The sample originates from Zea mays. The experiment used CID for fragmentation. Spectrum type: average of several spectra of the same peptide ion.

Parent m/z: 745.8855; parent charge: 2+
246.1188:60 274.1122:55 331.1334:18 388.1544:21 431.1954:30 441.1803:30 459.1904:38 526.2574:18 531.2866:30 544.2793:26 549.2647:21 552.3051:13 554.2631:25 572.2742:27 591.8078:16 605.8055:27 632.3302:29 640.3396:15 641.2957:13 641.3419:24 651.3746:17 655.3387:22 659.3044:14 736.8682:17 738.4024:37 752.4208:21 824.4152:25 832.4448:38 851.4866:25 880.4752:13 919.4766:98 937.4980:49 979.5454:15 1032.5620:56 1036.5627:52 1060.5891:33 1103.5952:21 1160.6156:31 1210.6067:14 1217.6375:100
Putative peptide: SWGGALSSITHLVY - firm
Formula: C69H103N17O20
Matched intensity: 71%
Order not shown by the fragments: S1-W2, S8-I9
Annotated peaks:
246.1188 60 a2+
274.1122 55 b2+
331.1334 18 b3+
388.1544 21 b4+
431.1954 30 a5+
441.1803 30 b5-H2O+
459.1904 38 b5+
526.2574 18 unknown
531.2866 30 y4+
544.2793 26 a6+
549.2647 21 b11++
552.3051 13 y10++
554.2631 25 b6-H2O+
572.2742 27 b6+
591.8078 16 unknown
605.8055 27 b12++
632.3302 29 y5+
640.3396 15 unknown
641.2957 13 b7-H2O+
641.3419 24 unknown
651.3746 17 unknown
655.3387 22 b13++
659.3044 14 b7+
736.8682 17 precursor-H2O++
738.4024 37 unknown
752.4208 21 unknown
824.4152 25 unknown
832.4448 38 y7+
851.4866 25 unknown
880.4752 13 unknown
919.4766 98 y8+
937.4980 49 unknown
979.5454 15 unknown
1032.5620 56 y9+
1036.5627 52 unknown
1060.5891 33 unknown
1103.5952 21 y10+
1160.6156 31 y11+
1210.6067 14 b12+
1217.6375 100 y12+